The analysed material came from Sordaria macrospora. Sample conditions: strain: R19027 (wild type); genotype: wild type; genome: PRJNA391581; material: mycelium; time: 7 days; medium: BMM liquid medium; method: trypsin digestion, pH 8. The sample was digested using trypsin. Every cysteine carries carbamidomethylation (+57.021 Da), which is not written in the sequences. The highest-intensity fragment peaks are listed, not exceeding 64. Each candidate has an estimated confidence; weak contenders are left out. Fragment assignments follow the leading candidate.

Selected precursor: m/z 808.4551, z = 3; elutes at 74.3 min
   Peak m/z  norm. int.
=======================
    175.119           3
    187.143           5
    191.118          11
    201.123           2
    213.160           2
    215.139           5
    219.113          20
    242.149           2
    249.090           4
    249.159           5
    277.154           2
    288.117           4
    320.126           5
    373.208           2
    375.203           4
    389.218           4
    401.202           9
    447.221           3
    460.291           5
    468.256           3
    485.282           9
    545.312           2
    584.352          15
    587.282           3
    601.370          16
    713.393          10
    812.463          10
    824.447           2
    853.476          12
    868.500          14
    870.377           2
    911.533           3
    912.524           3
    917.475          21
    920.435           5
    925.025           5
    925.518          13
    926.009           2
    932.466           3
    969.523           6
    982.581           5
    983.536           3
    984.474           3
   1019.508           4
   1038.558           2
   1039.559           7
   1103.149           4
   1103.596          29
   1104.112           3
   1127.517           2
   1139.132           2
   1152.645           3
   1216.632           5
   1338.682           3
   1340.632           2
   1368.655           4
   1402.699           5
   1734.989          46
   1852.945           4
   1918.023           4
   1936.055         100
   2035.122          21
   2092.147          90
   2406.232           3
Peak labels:
m/z 175.119: y1 +R
m/z 485.282: y4 +PNV
m/z 584.352: y5 +V
m/z 713.393: y6 +E
m/z 812.463: y7 +V
m/z 911.533: y8 +V
m/z 1734.989: y16
m/z 925.025: y17^2 +N
m/z 1936.055: y18 +S
m/z 2035.122: y19 +V
m/z 2092.147: y20 +G
m/z 219.113: b2 +FA
m/z 389.218: b4 +LG
m/z 468.256: y4-NH3
m/z 1039.559: b11-H2O
m/z 191.118: a2
m/z 242.149: int(ALG)
Best hit: FALGVSNPSALREVAVVEVPNVR (0.99)
PTMs: none
Chemical formula: C108H179N31O32
Calculated mass: 2422.3332 Da
Precursor mass error: +4.2 ppm
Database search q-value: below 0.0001
Source protein: CDC48 protein (SMACR_00109, A0A8S8ZNS3)
Taxon: Sordaria macrospora
Neutral mass: 2422.343 Da
Probable second peptide in the scan: ITGEIWPM[Oxidation]ILAGGDK [z=2] - b2 215.139, b4 401.202, y5 447.221, y9 917.475, y11 1216.632, y13 1402.699